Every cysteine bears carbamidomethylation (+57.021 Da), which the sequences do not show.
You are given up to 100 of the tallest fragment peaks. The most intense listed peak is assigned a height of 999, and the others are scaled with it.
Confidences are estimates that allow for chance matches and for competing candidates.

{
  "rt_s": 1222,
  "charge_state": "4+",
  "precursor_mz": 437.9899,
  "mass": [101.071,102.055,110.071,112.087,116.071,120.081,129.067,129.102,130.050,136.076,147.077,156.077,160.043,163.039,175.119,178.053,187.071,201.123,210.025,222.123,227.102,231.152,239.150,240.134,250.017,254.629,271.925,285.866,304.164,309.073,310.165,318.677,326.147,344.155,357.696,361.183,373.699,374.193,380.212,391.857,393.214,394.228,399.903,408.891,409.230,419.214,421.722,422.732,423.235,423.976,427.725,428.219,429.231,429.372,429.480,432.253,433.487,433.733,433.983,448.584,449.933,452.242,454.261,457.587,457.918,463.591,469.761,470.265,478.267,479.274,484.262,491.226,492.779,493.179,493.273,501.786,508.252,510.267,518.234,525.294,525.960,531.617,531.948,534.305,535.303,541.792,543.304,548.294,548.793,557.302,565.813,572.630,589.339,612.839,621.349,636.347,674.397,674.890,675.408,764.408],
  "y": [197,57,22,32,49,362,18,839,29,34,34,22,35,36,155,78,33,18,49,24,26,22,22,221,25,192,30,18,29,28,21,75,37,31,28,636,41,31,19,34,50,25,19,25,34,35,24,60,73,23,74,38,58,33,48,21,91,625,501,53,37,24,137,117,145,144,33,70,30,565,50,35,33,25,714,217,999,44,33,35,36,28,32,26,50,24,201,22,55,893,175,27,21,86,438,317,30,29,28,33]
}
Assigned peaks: y1 +R = 175.119; y2 +E = 304.164; y3 +G = 361.183; y4 +F = 508.252; y4^2 = 254.629; y5 +K = 636.347; y5^2 = 318.677; y6 +Q = 764.408; b5^2 = 357.696; b6^2 +A = 393.214; b8^2 +SI = 493.273; b9^2 +Q = 557.302; b10^2 +K = 621.349; b11^3 +F = 463.591; y3-17 = 344.155; y4-17 = 491.226; y5-17^2 = 310.165; y6-18^2 = 373.699; y6-17^2 = 374.193; b7-18^2 = 427.725; b7-17^2 = 428.219; b8-18^2 = 484.262; b9-18^2 = 548.294; b9-17^2 = 548.793; b10-17^2 = 612.839; a1 = 101.071; precursor-18^4 = 433.487; precursor-17^4 = 433.733; internal-GE = 187.071; internal-SI = 201.123; immonium E = 102.055; immonium R-17 = 112.087; immonium F = 120.081; precursor-17^4 13C = 433.983
Best candidate: QRLRCASIQKFGER [secure]
Mods: only the fixed ones
Elemental formula: C73H125N27O21S
Theoretical neutral mass: 1747.9264 Da
Error: +2.3 ppm
Share of listed intensity explained: 61%
Cleavages seen: 8 of 13
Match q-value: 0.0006
Order not shown by the fragments: Q1-C5, S7-I8

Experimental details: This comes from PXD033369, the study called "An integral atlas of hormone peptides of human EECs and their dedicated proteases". The sample material stems from Homo sapiens. Conditions of this sample: genotype: CPE knockout. The experiment did not involve protease digestion of the sample. The instrument used was Orbitrap Exploris 480.